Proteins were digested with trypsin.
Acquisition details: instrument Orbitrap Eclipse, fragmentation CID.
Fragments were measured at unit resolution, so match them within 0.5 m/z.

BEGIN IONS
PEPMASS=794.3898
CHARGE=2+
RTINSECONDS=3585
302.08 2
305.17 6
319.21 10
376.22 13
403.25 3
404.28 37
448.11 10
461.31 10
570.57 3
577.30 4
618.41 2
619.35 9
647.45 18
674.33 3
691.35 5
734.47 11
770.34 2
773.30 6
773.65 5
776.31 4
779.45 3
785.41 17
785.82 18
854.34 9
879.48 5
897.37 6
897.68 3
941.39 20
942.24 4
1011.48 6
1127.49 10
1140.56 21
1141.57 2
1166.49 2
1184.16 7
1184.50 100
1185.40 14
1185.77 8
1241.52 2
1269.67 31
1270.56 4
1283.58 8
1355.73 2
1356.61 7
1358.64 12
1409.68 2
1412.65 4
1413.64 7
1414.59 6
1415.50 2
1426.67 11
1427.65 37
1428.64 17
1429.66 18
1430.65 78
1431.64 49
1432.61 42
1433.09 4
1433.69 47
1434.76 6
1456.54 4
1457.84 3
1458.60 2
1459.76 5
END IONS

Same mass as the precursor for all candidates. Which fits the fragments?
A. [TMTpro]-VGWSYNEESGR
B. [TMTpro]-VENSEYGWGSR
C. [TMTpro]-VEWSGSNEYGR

The answer is [TMTpro]-VGWSYNEESGR, option A. Totals of matched b and y ions: 18 for A, 9 for B and 5 for C.

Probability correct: 99%
Peak annotations:
1184.50 y10
404.28 b1
1269.67 b8
1140.56 b7
941.39 y8
647.45 b3
785.41 p-H2O 2+
1185.40 y10 iso1
376.22 a1
734.47 b4
1127.49 y9
461.31 b2
319.21 y3
448.11 y4
619.35 a3
854.34 y7
1356.61 b9
1413.64 b10
897.37 b5
1414.59 b10 iso1
1011.48 b6
691.35 y6
879.48 b5-H2O
1270.56 b8 iso1
942.24 y8 iso1
577.30 y5
674.33 y6-NH3
302.08 y3-NH3
1141.57 b7 iso1
1166.49 y10-H2O